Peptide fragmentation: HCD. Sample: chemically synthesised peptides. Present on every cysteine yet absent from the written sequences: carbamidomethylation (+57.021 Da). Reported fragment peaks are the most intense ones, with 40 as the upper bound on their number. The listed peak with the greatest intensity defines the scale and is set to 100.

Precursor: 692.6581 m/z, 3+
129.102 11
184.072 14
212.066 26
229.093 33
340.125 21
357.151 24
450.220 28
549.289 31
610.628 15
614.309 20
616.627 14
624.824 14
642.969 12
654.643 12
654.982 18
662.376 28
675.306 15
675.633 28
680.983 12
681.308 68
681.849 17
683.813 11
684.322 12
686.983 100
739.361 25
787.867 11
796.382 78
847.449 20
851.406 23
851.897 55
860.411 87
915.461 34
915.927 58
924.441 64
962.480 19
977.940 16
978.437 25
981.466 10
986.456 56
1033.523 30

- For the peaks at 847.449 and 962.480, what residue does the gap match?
  Gap of 115.031 observed, consistent with residue mass 115.027 for aspartate (D).

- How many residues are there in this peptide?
  19 residues in total.

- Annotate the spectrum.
  450.22: y4, 549.29: y5, 662.38: y6, 847.45: y8, 962.48: y9, 1033.52: y10, 624.82: y12(2+), 681.85: y13(2+), 739.36: y14(2+), 796.38: y15(2+), 860.41: y16(2+), 924.44: y17(2+), 616.63: y17(3+), 981.47: y18(2+), 654.64: y18(3+), 229.09: b2, 357.15: b3, 129.10: y1-18, 787.87: y15-17(2+), 851.41: y16-18(2+), 851.90: y16-17(2+), 915.93: y17-17(2+), 212.07: b2-17, 340.13: b3-17, 686.98: prec-17(3+), 654.98: y18(3+) M+1

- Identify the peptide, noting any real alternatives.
  1. NNQQNDNSKADGQLVSSEK	firm